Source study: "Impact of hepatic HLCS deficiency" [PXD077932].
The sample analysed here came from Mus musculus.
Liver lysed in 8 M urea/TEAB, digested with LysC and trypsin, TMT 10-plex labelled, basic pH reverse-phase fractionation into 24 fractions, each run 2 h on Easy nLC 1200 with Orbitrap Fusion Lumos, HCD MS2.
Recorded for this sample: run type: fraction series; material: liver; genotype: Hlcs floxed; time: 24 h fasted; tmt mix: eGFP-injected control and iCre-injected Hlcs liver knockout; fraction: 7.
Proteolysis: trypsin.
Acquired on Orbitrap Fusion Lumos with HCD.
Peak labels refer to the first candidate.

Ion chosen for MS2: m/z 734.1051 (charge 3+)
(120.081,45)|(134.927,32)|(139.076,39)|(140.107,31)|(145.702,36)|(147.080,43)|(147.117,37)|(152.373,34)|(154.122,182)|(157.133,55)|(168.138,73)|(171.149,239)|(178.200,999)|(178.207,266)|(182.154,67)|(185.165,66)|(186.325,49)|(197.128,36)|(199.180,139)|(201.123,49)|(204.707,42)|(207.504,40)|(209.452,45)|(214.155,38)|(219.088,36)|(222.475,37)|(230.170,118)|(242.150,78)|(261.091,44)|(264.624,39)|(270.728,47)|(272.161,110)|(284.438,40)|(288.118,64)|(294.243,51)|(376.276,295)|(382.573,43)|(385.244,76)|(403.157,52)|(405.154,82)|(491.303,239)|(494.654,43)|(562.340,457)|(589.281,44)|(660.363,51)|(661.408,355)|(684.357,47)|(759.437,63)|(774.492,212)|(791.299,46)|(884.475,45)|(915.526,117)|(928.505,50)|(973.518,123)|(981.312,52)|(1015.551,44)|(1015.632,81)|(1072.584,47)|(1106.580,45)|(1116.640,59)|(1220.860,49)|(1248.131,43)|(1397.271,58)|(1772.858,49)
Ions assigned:
- 376.276: y1
- 491.303: y2
- 562.340: y3
- 661.408: y4
- 774.492: y5
- 1015.632: y7
- 272.161: b3
- 385.244: b4
- 973.518: b10
- 1072.584: b11
- 884.475: b9-H2O
- 288.118: int SEA
- 230.170: tag ion
Ranking:
  TGIIVTTSEAVLLQLVADK[+229.1629] | high
Modified residues: a TMT 6/10/11-plex tag on K19 | From protein: Isochorismatase domain-containing protein 1 (Isoc1, Q91V64) | Observed mass: 2199.293 Da | Stretches of unproven order: T1-I3, V5-A10, L13-Q14